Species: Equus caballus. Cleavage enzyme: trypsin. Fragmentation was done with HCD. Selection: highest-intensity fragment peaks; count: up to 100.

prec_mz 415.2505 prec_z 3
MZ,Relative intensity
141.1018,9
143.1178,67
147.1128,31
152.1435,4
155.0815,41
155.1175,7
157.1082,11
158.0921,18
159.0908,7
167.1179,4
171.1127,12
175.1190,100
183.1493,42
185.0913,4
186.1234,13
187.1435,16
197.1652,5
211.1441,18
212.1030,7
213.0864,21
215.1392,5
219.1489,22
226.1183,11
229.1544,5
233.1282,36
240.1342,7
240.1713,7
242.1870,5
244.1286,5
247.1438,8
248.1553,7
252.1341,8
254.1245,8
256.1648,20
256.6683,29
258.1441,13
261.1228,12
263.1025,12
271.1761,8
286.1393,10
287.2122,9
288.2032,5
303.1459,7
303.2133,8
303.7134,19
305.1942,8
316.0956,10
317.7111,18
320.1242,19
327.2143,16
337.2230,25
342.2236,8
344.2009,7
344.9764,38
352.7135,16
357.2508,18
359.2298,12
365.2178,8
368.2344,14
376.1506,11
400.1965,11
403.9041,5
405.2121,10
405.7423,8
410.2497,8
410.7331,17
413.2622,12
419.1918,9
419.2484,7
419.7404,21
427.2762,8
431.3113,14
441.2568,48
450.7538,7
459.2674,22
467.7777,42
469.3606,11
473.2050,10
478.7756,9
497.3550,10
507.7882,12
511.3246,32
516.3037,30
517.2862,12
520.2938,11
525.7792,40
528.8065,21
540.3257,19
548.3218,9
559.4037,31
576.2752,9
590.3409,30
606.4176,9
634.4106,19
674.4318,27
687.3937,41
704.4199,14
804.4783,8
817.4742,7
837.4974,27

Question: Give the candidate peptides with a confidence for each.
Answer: GIRNVPYRIR
Assignment confidence: secure, 99%
Other possibilities: none in contention

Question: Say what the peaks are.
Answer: y1 (175.1190); y2 (288.2032); y5 (704.4199); y5^2 (352.7135); y7^2 (459.2674); b2 (171.1127); b3 (327.2143); b4 (441.2568); b5 (540.3257); b8^2 (478.7756); y1-H2O (157.1082); y1-NH3 (158.0921); y2-NH3 (271.1761); y3-NH3 (427.2762); y4-NH3 (590.3409); y5-NH3 (687.3937); y5-NH3^2 (344.2009); y7-NH3^2 (450.7538); y8-NH3^2 (528.8065); a2 (143.1178); a4 (413.2622)

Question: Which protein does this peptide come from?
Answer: Large ribosomal subunit protein eL31 (RPL31, F6YC23), residues 76 to 85.

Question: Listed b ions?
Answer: b2, b3, b4, b5 and b8.

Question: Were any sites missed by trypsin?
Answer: 2 skipped, after R3 and R8.